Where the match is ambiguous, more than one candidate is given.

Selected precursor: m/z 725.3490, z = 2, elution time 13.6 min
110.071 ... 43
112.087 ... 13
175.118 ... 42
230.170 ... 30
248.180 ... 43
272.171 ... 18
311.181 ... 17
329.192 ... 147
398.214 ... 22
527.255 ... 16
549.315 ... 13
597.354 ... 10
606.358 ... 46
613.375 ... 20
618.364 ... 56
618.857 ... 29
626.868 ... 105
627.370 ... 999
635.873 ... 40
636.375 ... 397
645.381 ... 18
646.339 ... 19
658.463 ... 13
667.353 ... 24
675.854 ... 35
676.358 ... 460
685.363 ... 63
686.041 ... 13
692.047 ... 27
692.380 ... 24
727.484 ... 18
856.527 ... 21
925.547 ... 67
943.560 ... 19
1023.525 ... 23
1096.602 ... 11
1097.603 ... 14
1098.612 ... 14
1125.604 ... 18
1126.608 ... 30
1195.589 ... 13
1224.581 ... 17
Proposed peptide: [TMT6plex]-AK[TMT6plex]S[Phospho]ES[Phospho]PGR
ID confidence: near certain, 99%
Also possible: n/a
Modified residues: a TMT 6/10/11-plex tag on the N-terminus, a TMT 6/10/11-plex tag on K2, phosphorylation on S3 and phosphorylation on S5
Formula: C49[13C]8H100N14[15N]2O23P2
Theoretical neutral mass: 1448.6832 Da
Precursor error: +0.2 ppm
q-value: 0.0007
Taxon: Danio rerio
Residues whose order the peaks leave open: A1-K2, S3-S5, P6-G7
Labelled peaks:
- 112.09: R-NH3 immonium
- 175.12: y1
- 230.17: cleaved tag
- 311.18: y3-H2O
- 329.19: y3
- 398.21: y4-H3PO4
- 527.26: y5-H3PO4
- 658.46: b2
- 676.36: prec-H3PO4++
- 727.48: b3-H3PO4
- 856.53: b4-H3PO4
- 1023.53: b5-H3PO4

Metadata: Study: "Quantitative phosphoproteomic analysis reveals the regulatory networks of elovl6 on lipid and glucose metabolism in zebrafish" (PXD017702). This one is from Danio rerio. Conditions of this sample: material: liver; extract: IMAC phosphopeptide enrichment; tmt mix: wild type and elovl6 knockout livers. Protease for the digest: trypsin. Recorded with HCD fragmentation (instrument: Q Exactive Plus).